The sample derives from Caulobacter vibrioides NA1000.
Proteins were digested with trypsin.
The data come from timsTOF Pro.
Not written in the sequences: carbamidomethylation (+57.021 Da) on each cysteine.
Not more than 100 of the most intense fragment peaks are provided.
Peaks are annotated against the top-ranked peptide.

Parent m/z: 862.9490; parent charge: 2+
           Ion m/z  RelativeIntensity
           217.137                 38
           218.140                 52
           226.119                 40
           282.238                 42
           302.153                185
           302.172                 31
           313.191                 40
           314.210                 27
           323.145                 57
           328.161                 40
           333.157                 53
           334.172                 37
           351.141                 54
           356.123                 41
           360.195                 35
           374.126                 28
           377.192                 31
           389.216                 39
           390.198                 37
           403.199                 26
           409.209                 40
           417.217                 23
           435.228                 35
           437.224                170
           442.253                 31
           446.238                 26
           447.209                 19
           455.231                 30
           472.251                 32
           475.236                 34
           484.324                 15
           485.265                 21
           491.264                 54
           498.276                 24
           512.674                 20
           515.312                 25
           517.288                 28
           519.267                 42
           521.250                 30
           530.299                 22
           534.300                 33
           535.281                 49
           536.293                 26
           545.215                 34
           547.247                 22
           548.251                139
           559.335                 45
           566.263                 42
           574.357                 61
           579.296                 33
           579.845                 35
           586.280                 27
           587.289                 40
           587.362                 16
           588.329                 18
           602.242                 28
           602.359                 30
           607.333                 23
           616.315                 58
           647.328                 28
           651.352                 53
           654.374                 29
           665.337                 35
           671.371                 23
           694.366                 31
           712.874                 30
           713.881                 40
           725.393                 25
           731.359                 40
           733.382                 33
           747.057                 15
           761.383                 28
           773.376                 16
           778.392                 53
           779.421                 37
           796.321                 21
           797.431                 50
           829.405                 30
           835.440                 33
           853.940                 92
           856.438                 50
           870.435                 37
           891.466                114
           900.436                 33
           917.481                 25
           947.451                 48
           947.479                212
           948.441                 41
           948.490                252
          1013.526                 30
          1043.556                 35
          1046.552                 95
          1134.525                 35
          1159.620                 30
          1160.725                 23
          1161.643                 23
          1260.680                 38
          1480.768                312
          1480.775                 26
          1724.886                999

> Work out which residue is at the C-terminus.
That is lysine (K).

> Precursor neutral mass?
Neutral mass = 2 × (m/z − 1.00728) = 1723.883 Da.

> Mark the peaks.
217.14 = a2 | 302.15 = b3 | 314.21 = int TLV | 437.22 = y8-NH3^2 | 447.21 = b4-H2O | 548.25 = b5-H2O | 566.26 = b5 | 574.36 = y5 | 671.37 = y6-H2O | 797.43 = y15^2 | 835.44 = b8 | 853.94 = prec-H2O^2 | 947.48 = y9 | 948.49 = y9 13C | 1046.55 = y10 | 1134.53 = b11-NH3 | 1159.62 = y11 | 1260.68 = y12 | 1480.77 = y14 | 1724.89 = prec

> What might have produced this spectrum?
MIGYTLVGSNDLDKAK (almost certain, 99%)

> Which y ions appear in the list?
y5, y9, y10, y11, y12, y14 and y15.

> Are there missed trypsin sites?
1; cleavage was missed after K14.

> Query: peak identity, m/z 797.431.
You are looking at y15^2 at m/z 797.431, which corresponds to the last 15 residues (IGYTLVGSNDLDKAK), charge 2+.

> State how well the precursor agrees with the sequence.
m/z (calc) = 862.9480; error = +1.1 ppm.